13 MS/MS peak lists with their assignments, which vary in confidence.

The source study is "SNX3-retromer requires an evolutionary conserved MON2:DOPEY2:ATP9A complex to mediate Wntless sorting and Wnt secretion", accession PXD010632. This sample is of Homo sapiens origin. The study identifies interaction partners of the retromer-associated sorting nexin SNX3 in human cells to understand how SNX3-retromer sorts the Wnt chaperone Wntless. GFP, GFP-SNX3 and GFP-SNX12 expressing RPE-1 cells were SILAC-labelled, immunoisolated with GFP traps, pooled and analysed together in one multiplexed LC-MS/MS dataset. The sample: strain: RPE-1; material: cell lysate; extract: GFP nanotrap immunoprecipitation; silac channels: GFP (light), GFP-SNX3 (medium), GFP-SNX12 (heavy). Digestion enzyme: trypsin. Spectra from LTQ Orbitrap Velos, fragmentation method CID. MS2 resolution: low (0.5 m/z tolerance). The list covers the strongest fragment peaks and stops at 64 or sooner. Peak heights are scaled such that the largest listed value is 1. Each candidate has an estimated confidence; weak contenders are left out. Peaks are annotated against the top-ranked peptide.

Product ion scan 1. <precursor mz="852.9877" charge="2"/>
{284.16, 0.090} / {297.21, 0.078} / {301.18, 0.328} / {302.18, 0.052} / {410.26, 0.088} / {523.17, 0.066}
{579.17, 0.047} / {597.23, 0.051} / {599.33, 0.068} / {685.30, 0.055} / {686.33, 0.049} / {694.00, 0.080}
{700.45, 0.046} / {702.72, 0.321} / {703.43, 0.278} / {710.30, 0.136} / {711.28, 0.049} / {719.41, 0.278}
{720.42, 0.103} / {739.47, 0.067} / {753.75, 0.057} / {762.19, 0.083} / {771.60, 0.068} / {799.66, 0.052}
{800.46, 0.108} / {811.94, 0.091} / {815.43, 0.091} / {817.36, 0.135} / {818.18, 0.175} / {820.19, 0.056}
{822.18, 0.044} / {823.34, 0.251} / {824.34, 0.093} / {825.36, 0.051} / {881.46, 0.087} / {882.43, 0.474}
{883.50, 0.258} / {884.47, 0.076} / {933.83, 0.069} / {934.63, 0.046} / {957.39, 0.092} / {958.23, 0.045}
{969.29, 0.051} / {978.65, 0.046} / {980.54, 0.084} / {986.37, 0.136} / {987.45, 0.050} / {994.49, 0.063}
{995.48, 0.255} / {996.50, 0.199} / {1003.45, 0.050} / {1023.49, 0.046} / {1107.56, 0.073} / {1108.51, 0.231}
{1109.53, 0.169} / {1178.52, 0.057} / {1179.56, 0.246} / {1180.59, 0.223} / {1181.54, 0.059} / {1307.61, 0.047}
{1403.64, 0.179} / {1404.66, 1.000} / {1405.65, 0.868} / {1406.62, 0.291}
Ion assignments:
1404.66  y13
1405.65  y13+i
882.43  y8
301.18  b2
702.72  y13^2
719.41  y7
883.50  y8+i
995.48  y9
823.34  b7
1179.56  y11 or b10-17
1108.51  y10
996.50  y9+i
1109.53  y10+i
710.30  b6
986.37  b8
720.42  y7+i
824.34  b7+i
694.00  y13-18^2
771.60  y14^2
1178.52  b10-18
969.29  b8-17
597.23  b5
987.45  b8+i
711.28  b6+i
1307.61  y12
579.17  b5-18
Ranked matches:
1. YHPQALIYPLTVASK(+4.03) | high, 99%
PTMs: a SILAC label on K15; Explained intensity: 63%; Bonds covered: 7 of 14; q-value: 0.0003; Protein: Serine/threonine-protein kinase mTOR (MTOR, P42345)

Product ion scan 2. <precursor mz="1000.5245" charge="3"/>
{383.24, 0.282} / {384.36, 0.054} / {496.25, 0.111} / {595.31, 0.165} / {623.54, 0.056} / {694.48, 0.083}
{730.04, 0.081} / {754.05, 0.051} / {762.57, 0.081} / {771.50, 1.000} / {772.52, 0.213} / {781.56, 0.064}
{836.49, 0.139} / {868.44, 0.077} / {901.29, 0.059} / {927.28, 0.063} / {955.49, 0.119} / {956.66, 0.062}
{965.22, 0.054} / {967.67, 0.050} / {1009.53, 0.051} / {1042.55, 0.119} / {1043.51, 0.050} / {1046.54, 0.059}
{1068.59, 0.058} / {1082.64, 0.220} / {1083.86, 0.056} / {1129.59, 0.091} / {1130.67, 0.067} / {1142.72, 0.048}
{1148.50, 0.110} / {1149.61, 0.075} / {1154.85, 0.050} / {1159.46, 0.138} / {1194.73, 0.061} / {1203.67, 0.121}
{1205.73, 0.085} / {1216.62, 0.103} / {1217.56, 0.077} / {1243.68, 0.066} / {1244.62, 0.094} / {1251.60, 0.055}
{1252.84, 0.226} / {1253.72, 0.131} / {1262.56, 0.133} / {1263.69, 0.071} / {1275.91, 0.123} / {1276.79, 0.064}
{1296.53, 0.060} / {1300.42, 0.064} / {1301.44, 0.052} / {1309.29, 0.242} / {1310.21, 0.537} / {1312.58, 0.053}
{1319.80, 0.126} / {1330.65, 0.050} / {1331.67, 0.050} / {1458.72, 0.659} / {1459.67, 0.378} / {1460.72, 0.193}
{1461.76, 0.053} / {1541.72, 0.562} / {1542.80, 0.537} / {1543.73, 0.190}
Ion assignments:
771.50  y16^2
1458.72  b16
1541.72  y16
1542.80  y16+i
1310.21  y29-18^2
1459.67  b16+i
383.24  y3 or b7^2
1309.29  b29^2
1252.84  b28^2
1082.64  y24^2
595.31  y5
836.49  b8
1262.56  b14
1275.91  y28^2
955.49  y9
1042.55  y10
496.25  y4
1148.50  b12
1216.62  y12
1244.62  b14-18
1129.59  y11
1205.73  b13
694.48  y6 or y14^2
762.57  y16-18^2
730.04  b16^2
1217.56  y12+i
868.44  y8
1149.61  b12+i
1263.69  b14+i
1130.67  y11+i
1243.68  b28-18^2
781.56  y7
956.66  y9+i
1312.58  y13-18
1331.67  a15
1330.65  y13
1043.51  y10+i
Ranked matches:
1. K(+8.01)LISPAM(+15.99)APGSAGGPVPGGNSSSSSSVVIPTR(+10.01) | high, 99%
PTMs: a heavy SILAC label on K1, oxidation on M7 and a heavy SILAC label on R32; Explained intensity: 76%; Bonds covered: 16 of 31; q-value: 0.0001; Protein: TBC1 domain family member 5 (TBC1D5, Q92609)

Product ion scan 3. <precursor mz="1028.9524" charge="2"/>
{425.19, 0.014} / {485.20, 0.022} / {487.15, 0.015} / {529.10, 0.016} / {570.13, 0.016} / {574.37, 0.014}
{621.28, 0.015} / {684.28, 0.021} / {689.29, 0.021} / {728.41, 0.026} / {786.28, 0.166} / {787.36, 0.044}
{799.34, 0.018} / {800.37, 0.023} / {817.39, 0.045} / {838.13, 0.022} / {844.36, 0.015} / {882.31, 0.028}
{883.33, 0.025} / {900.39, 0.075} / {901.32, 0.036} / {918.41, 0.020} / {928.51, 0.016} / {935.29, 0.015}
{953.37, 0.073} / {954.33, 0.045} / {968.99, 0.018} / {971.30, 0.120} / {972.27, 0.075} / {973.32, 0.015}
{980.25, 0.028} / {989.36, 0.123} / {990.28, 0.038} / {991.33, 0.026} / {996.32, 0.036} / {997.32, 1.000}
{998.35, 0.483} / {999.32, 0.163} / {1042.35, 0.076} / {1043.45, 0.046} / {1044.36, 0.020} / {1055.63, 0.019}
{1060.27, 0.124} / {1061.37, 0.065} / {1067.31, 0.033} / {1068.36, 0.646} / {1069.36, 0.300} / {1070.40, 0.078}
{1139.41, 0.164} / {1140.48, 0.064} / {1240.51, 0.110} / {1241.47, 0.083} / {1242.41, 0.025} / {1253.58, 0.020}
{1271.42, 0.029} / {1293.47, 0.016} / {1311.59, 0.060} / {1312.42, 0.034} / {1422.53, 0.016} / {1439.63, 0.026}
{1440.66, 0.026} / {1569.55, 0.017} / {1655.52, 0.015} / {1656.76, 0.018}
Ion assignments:
997.32  y9
1068.36  y10
998.35  y9+i
1069.36  y10+i
786.28  y7
1139.41  y11 or b13-18
1060.27  b12
989.36  b11
971.30  b11-18 or y20^2
1240.51  y12
1241.47  y12+i
1042.35  b12-18
1061.37  b12+i
1311.59  y13
817.39  b9
787.36  y7+i
990.28  b11+i
1312.42  y13+i
1271.42  b14
882.31  y8-18
980.25  y9-17
728.41  b8-18
1439.63  y14
1440.66  y14+i
800.37  b9-17
689.29  y6
1253.58  b14-18
918.41  b10
Ranked matches:
1. DSGAASEQATAAPNPC(+57.02)SSSSR(+6.02) | high, 99%
PTMs: carbamidomethylation on C16 and a heavy SILAC label on R21; Explained intensity: 77%; Bonds covered: 8 of 20; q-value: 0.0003; Protein: Lipase maturation factor 2 (LMF2, Q9BU23)

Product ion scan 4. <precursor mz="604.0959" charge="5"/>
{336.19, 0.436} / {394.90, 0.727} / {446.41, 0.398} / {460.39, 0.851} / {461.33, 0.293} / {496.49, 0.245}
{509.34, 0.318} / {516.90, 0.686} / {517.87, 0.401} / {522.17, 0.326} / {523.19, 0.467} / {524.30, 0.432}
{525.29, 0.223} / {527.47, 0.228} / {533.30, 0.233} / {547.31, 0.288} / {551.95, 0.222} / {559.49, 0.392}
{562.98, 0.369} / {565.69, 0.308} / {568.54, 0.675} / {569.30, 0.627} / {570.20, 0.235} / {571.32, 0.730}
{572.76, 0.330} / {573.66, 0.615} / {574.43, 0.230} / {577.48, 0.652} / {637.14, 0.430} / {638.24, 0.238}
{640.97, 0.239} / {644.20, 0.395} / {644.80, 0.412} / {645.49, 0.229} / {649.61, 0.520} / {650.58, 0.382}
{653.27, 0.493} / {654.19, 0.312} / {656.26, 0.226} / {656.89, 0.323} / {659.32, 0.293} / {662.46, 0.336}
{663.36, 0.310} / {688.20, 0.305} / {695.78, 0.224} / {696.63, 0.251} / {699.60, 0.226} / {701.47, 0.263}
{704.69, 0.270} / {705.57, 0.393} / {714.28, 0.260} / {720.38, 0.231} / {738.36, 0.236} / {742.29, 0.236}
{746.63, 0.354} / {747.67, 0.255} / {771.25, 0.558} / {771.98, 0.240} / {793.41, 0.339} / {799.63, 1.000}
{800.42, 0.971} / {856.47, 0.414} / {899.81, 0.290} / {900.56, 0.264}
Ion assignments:
460.39  b8^2
516.90  b9^2
771.25  y14^2
523.19  b4
637.14  y5
856.47  y16^2
522.17  y4
899.81  y17^2
714.28  y13^2
638.24  y5+i
738.36  b13^2
Ranked matches:
1. DRNHPSVIIWSLGNESGHGAN(+0.98)HDALYR | medium, 70%
2. DRNHPSVIIWSLGN(+0.98)ESGHGANHDALYR | very low, 15%
The peaks do not settle the modification site.
Protein: Beta-galactosidase (lacZ, P00722)

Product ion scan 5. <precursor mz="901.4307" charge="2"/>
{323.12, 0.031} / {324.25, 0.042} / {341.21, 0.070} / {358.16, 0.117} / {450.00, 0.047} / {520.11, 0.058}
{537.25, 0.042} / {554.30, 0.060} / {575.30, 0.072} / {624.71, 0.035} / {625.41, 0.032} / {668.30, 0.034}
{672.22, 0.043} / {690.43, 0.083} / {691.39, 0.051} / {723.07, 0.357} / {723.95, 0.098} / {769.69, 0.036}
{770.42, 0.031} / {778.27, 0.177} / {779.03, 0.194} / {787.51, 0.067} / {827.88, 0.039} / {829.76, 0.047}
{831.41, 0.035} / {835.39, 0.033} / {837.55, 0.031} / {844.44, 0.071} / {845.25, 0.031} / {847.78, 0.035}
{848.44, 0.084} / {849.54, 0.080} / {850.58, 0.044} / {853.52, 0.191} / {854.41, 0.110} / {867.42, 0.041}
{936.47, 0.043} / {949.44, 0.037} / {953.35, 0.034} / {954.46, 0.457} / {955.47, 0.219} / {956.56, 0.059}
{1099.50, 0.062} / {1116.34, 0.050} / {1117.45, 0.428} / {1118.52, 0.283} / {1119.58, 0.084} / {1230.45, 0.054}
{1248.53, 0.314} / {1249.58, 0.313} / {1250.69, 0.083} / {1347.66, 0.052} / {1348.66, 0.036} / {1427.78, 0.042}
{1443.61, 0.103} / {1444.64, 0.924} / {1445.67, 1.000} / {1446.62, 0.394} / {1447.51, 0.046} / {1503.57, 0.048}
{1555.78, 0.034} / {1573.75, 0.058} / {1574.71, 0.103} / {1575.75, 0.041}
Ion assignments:
1445.67  y11+i
1444.64  y11
954.46  y7
1117.45  y8
723.07  y11^2
1248.53  y9
1118.52  y8+i
955.47  y7+i
853.52  y6
778.27  y12-18^2
358.16  b3
854.41  y6+i
848.44  b7
690.43  y5
575.30  y4
844.44  y13^2
341.21  b3-17
787.51  y12^2
1099.50  y8-18
554.30  b5
1573.75  y12
1230.45  y9-18
1347.66  y10
936.47  y7-18
672.22  y5-18
1427.78  y11-17
537.25  b5-17
949.44  b8
1348.66  y10+i
831.41  b7-17
668.30  b6-17
1555.78  y12-18
Ranked matches:
1. NNEPVMYTYDEYK(+4.03)K(+4.03) | high, 99%
PTMs: a SILAC label on K13 and a SILAC label on K14; Explained intensity: 70%; Bonds covered: 10 of 13; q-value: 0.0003; Protein: Collagen alpha-1(VIII) chain (COL8A1, P27658)

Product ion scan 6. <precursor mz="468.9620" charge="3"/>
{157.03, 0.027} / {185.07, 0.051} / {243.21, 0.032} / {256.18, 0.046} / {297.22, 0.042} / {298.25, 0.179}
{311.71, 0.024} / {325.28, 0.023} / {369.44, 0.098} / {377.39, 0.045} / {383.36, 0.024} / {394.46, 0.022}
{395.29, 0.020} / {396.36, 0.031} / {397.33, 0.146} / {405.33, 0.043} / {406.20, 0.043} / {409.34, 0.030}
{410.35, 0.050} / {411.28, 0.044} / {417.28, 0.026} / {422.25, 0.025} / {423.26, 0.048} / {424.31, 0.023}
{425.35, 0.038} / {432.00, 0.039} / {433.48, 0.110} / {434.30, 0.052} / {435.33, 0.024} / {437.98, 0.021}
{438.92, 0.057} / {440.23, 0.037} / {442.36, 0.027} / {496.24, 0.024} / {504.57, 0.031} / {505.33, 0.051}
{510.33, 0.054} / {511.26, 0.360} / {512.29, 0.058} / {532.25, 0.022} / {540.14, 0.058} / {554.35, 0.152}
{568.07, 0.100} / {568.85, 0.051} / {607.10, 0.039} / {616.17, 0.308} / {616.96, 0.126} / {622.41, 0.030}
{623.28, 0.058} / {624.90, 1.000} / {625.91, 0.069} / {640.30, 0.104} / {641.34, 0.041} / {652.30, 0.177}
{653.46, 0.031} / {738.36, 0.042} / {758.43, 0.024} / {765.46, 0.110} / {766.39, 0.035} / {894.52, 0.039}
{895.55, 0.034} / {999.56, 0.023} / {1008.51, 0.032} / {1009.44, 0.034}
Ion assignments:
624.90  y10^2
511.26  y4
298.25  y2
652.30  b6
554.35  b10^2
397.33  y3
765.46  b7
640.30  y5
568.07  y9^2
623.28  y5-17
512.29  y4+i
185.07  y1
505.33  b5
406.20  b4
641.34  y5+i
894.52  b8
766.39  b7+i
1008.51  b9
653.46  b6+i
157.03  b2
383.36  b7^2
999.56  y8
Ranked matches:
1. GVLK(+8.01)VFLENVIR(+10.01) | high, 99%
PTMs: a heavy SILAC label on K4 and a heavy SILAC label on R12; Explained intensity: 58%; Bonds covered: 10 of 11; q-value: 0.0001; Protein: Histone H4 (H4C1, P62805)

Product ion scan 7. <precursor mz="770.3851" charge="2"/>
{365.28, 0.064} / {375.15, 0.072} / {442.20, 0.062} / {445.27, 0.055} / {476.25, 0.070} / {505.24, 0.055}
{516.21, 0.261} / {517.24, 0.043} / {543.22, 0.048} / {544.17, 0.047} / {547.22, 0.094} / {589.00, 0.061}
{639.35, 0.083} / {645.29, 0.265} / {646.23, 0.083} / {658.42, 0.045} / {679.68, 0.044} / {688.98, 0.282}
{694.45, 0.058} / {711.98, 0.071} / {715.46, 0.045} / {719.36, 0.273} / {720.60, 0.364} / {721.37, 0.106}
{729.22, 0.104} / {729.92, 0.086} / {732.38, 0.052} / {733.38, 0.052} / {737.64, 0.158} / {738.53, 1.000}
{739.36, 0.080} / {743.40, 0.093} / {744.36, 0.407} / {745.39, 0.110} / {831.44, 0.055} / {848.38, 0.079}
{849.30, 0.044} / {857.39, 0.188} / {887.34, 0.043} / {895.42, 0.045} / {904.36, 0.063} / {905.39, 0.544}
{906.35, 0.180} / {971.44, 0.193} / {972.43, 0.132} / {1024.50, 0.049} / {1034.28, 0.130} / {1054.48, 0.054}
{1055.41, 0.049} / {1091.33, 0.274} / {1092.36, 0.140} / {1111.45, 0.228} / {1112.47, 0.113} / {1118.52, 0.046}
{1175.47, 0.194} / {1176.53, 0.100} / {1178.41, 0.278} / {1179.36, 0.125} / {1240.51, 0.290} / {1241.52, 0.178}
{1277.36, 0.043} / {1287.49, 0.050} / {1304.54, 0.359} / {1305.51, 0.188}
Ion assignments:
744.36  y6
720.60  y12^2
1304.54  y11
645.29  y5
516.21  y4
1175.47  y10
971.44  y8
857.39  y7
1305.51  y11+i
972.43  y8+i
745.39  y6+i
1176.53  y10+i
646.23  y5+i
365.28  b3
445.27  y3
1287.49  y11-17
1024.50  b9
1118.52  y9
895.42  b8
517.24  y4+i
Ranked matches:
1. VK(+8.01)EGM(+15.99)NIVEAMER(+10.01) | high, 99%
PTMs: a heavy SILAC label on K2, oxidation on M5 and a heavy SILAC label on R13; Explained intensity: 35%; Bonds covered: 10 of 12; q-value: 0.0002; Protein: Peptidyl-prolyl cis-trans isomerase A (PPIA, P62937)

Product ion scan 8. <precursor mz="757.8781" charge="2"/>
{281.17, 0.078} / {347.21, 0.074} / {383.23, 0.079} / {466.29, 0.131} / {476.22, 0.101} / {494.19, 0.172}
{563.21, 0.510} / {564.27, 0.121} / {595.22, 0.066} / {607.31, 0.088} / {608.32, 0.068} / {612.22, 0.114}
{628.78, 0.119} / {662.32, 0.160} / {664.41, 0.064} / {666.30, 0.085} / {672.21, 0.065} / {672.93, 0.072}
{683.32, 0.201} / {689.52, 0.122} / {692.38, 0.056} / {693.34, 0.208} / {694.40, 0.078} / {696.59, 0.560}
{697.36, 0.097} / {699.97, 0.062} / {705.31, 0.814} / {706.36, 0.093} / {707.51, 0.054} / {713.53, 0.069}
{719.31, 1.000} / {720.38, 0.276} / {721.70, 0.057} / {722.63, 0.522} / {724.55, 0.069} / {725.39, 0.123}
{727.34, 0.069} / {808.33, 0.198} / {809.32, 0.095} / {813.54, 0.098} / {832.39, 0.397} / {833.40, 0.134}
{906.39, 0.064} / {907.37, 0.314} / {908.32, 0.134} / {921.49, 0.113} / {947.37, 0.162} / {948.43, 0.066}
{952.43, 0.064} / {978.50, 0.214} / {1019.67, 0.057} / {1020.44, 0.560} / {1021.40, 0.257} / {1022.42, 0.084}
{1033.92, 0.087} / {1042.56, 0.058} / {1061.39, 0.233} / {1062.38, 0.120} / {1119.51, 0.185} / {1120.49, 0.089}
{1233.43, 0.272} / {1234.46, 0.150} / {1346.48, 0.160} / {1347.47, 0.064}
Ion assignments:
719.31  y7
722.63  y13^2
563.21  y5
832.39  y8
720.38  y7+i
1233.43  y11
1061.39  y10
683.32  b6
947.37  y9
1346.48  y12
662.32  y6
1234.46  y11+i
833.40  y8+i
564.27  y5+i
1062.38  y10+i
476.22  y4
666.30  b6-17
347.21  y3
948.43  y9+i
1347.47  y12+i
952.43  b9
Ranked matches:
1. APLD(+57.02)NDIGVSEATR | fairly high, 85%
PTMs: carbamidomethylation on D4; Explained intensity: 44%; Bonds covered: 11 of 13; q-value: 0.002; Protein: Beta-galactosidase (lacZ, P00722)

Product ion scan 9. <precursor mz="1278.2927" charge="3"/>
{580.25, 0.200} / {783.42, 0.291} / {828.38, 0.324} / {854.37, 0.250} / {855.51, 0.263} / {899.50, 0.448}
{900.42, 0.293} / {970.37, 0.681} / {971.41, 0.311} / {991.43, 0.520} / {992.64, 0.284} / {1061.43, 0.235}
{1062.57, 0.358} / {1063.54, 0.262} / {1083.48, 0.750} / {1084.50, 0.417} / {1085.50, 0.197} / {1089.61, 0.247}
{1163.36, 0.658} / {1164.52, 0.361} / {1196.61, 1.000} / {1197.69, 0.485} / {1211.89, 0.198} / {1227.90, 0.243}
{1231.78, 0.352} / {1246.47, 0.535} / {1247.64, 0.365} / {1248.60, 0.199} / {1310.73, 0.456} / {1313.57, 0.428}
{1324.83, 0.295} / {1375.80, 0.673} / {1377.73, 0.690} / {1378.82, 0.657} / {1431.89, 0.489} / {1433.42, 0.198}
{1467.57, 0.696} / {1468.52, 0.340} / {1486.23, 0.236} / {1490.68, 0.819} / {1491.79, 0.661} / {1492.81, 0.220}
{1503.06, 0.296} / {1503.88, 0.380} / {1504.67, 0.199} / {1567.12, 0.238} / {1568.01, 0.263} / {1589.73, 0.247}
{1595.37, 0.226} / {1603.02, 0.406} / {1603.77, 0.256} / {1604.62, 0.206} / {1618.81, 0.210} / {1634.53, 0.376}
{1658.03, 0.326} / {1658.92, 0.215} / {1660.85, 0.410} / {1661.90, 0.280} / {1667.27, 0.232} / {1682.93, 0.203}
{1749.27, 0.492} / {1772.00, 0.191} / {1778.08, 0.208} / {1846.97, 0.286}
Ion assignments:
1196.61  b12
1490.68  y13
1083.48  b11
1467.57  y27^2 or b14-18
1377.73  y12
970.37  b10
1375.80  y25^2
1491.79  y13+i
1378.82  y12+i
991.43  y8
1749.27  y32^2
1197.69  b12+i
899.50  b9
1084.50  b11+i
1660.85  y15
1603.02  y30^2
1062.57  y9
828.38  b8
971.41  b10+i
1503.06  y28^2
900.42  b9+i
783.42  y6
1846.97  y17
1661.90  y15+i
1568.01  y29^2
1063.54  y9+i
854.37  y7
1589.73  y14
1667.27  y31^2
1618.81  b31^2
1682.93  b32^2
580.25  y5-17
1211.89  y33^3
Ranked matches:
1. AAGHYQAEAALLQ(+0.98)C(+57.02)TADTLADAVLITTAHAWQHQGK | low, 40%
2. AAGHYQAEAALLQC(+57.02)TADTLADAVLITTAHAWQ(+0.98)HQGK | very low, 15%
3. AAGHYQAEAALLQC(+57.02)TADTLADAVLITTAHAWQHQ(+0.98)GK | very low, 5%
The peaks do not settle the modification site.

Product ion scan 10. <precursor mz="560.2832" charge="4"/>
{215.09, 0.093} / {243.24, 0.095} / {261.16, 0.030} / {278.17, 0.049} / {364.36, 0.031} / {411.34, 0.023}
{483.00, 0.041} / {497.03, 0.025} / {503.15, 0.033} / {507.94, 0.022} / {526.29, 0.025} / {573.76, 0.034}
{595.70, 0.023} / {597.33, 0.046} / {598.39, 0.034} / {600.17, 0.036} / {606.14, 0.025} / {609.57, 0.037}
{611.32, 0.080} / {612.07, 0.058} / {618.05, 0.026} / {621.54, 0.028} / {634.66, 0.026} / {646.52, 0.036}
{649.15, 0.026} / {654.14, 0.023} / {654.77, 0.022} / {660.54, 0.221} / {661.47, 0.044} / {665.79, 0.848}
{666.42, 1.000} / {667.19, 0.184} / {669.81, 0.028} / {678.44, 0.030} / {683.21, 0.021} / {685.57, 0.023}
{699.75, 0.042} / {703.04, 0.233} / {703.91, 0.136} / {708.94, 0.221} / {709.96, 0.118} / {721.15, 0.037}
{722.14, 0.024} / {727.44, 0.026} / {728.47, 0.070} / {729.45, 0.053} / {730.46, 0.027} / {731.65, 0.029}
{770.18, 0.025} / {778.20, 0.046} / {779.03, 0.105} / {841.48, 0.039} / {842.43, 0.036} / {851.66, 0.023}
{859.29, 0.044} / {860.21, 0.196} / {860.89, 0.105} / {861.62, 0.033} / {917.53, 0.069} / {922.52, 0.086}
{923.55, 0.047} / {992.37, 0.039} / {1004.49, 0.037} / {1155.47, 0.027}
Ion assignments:
666.42  y16^3
860.21  y14^2
243.24  b2
215.09  a2
728.47  y6
597.33  y5
841.48  y7
618.05  b10^2
526.29  y4
411.34  y3
683.21  b5
Ranked matches:
1. LEYNYNSHNVYIMADK(+4.03)QK(+4.03) | high, 99%
PTMs: a SILAC label on K16 and a SILAC label on K18; Explained intensity: 30%; Bonds covered: 9 of 17; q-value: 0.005; Protein: Green fluorescent protein (GFP, P42212)

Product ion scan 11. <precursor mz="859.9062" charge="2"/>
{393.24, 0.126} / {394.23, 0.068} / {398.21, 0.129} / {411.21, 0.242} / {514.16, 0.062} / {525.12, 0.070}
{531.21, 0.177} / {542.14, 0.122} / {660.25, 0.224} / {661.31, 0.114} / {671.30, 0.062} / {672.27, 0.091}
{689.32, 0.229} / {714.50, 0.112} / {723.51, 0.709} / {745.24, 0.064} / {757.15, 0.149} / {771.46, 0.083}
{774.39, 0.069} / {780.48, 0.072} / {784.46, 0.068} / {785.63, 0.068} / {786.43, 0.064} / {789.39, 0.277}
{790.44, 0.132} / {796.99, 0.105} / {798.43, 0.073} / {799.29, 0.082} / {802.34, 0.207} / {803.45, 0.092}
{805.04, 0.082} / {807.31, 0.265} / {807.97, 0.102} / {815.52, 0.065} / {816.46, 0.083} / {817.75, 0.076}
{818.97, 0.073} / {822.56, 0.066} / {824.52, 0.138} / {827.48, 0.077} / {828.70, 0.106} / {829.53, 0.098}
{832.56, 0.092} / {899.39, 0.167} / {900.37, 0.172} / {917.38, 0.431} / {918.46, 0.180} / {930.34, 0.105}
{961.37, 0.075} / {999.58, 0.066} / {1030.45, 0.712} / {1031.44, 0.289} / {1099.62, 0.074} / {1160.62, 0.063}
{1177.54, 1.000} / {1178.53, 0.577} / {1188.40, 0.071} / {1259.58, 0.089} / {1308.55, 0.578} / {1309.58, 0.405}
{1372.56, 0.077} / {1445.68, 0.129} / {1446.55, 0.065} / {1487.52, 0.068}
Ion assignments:
1177.54  y9
1030.45  y8
723.51  y11^2
1308.55  y10
1178.53  y9+i
917.38  y7
1309.58  y10+i
1031.44  y8+i
789.39  y6
411.21  b3
689.32  b5
660.25  y5
802.34  b6
918.46  y7+i
531.21  y4
900.37  y7-17
899.39  y7-18
790.44  y6+i
1445.68  y11
542.14  b4
661.31  y5+i
930.34  b7
803.45  b6+i
672.27  b5-17
1259.58  b10
1372.56  b11
1188.40  b9
525.12  b4-17
774.39  a6
784.46  b6-18
1446.55  y11+i
671.30  b5-18
Ranked matches:
1. C(+57.02)LHMFLQEEAID(+57.02)R | medium, 70%

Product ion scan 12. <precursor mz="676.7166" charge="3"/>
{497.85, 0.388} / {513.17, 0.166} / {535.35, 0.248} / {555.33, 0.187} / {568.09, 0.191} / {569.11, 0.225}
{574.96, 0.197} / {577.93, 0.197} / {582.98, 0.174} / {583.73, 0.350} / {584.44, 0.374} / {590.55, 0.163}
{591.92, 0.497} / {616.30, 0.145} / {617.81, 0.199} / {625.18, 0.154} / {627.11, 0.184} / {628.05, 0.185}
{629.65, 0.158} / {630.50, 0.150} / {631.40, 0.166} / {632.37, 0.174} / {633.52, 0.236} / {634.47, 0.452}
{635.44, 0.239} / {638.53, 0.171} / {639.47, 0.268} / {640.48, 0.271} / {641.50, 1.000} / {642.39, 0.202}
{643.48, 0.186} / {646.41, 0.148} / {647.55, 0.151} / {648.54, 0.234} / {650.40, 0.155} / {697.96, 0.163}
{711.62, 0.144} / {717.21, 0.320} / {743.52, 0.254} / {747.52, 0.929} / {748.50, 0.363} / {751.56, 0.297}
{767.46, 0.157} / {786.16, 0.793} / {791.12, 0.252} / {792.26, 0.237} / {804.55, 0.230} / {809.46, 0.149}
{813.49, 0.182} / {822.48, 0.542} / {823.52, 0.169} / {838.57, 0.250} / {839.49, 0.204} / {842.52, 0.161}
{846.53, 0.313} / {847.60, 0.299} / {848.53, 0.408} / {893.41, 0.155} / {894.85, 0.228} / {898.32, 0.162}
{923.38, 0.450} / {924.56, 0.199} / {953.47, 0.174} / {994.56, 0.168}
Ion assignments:
641.50  b12^2
747.52  y7
591.92  b11^2
634.47  y6
748.50  y7+i
846.53  y8
791.12  b15^2
535.35  y5
635.44  y6+i
697.96  b13^2
Ranked matches:
1. GGPEK(+4.03)HEVTGWVLVSPLSK(+4.03) | low, 60%

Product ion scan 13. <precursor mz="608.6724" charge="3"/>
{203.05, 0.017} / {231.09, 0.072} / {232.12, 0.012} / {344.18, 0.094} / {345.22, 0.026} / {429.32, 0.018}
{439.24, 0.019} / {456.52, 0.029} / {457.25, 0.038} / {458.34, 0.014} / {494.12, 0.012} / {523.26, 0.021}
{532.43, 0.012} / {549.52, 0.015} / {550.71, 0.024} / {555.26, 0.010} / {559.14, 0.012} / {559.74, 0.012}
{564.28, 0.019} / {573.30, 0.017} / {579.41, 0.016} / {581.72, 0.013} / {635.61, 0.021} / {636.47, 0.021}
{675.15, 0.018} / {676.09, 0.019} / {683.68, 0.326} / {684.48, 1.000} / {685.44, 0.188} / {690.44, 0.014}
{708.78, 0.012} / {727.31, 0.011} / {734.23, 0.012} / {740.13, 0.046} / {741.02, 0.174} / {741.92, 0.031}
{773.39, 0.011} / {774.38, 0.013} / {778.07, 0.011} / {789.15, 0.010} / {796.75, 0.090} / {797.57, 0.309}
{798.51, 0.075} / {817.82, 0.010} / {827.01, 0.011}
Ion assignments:
684.48  y12^2
797.57  y14^2
741.02  y13^2
344.18  b3
231.09  b2
457.25  b4
523.26  y4
458.34  b4+i
Ranked matches:
1. TELLPGDR(+6.02)DNLAIQTR(+6.02) | fairly high, 90%
PTMs: a heavy SILAC label on R8 and a heavy SILAC label on R16; Explained intensity: 58%; Bonds covered: 4 of 15; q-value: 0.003; Protein: Insulin-like growth factor-binding protein 7 (IGFBP7, Q16270)